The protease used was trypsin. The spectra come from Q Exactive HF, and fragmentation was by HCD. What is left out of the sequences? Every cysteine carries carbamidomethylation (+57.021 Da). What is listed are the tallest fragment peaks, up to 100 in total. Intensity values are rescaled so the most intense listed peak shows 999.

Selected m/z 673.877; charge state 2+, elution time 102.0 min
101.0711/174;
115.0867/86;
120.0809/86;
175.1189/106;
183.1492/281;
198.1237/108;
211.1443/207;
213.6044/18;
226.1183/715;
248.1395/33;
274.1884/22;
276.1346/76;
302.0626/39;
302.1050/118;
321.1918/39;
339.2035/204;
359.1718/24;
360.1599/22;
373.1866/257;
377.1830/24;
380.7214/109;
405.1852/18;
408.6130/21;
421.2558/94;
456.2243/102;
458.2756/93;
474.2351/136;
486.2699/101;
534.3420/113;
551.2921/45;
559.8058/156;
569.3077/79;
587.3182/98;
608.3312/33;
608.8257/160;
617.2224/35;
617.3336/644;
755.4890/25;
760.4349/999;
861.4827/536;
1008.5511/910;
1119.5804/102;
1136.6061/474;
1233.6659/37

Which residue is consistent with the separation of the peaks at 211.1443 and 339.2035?
The gap amounts to 128.0592; the matching residue is glutamine (Q) at residue mass 128.0586.

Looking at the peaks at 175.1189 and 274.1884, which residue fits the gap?
The spacing comes out at 99.0695. That corresponds to valine (V), residue mass 99.0684.

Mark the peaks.
  760.43 y6
  1008.55 y8
  226.12 internal PQ
  617.33 y10^2
  861.48 y7
  1136.61 y9
  183.15 a2
  373.19 internal PQF
  211.14 b2
  339.20 b3
  101.07 Q immonium
  608.83 y10-NH3^2
  559.81 y9-H2O^2
  474.24 internal PQFT
  534.34 y4
  380.72 y6^2
  198.12 internal PQ-CO
  175.12 y1
  1119.58 y9-NH3
  486.27 b4
  587.32 b5
  421.26 y3
  458.28 a4
  120.08 F immonium
  569.31 b5-H2O
  276.13 internal QF
  321.19 b3-H2O
  1233.67 y10
  248.14 internal QF-CO
  608.33 y10-H2O^2
  377.18 internal QFT
  359.17 internal QFT-H2O
  274.19 y2

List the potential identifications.
LPQFTPEIFVR
Confidence: confident

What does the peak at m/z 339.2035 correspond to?
The ion b3 accounts for m/z 339.2035: the first 3 residues (LPQ), charge 1+.

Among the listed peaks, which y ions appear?
y1, y2, y3, y4, y6, y7, y8, y9 and y10.

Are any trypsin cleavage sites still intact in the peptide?
No missed sites.

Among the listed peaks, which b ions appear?
b2, b3, b4 and b5.